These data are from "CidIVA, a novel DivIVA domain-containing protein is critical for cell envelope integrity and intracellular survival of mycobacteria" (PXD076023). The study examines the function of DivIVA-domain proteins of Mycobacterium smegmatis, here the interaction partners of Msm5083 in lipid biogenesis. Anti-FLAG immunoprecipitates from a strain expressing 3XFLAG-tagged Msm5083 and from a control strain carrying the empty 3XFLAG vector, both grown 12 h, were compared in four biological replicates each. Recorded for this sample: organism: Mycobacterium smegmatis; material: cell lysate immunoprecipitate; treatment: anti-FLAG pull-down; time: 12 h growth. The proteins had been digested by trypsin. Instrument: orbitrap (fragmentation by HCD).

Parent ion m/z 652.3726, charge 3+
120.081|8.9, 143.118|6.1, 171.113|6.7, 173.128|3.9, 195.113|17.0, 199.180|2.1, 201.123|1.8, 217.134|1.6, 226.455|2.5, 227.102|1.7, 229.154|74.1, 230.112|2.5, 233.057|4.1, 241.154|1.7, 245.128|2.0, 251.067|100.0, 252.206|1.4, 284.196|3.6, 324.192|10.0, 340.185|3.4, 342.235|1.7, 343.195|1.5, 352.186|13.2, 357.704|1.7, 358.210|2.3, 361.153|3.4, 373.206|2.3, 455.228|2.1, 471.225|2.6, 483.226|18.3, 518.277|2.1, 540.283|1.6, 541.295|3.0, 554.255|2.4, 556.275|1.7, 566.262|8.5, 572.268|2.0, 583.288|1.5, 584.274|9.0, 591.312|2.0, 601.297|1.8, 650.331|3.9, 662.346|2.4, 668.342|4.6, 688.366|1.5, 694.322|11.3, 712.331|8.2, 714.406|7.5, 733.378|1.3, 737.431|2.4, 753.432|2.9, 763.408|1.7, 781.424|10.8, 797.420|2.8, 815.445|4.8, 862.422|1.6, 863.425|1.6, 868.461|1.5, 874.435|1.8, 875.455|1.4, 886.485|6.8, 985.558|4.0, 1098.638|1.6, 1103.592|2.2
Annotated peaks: [(120.081, "imm. F"), (143.118, "a2"), (171.113, "b2"), (284.196, "b3"), (357.704, "y6 2+"), (518.277, "y4"), (714.406, "y6"), (815.445, "y7"), (886.485, "y8"), (985.558, "y9"), (1098.638, "y10")]
Plausible peptides: {"AVIISEPFLVATPVLEEK": "fairly confident, 90%"}
Formula: C92H151N19O27 | Theoretical neutral mass: 1954.1027 Da | Matched intensity: 13% | Bonds covered: 8 of 17 | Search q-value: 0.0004 | Measured neutral mass: 1954.096 Da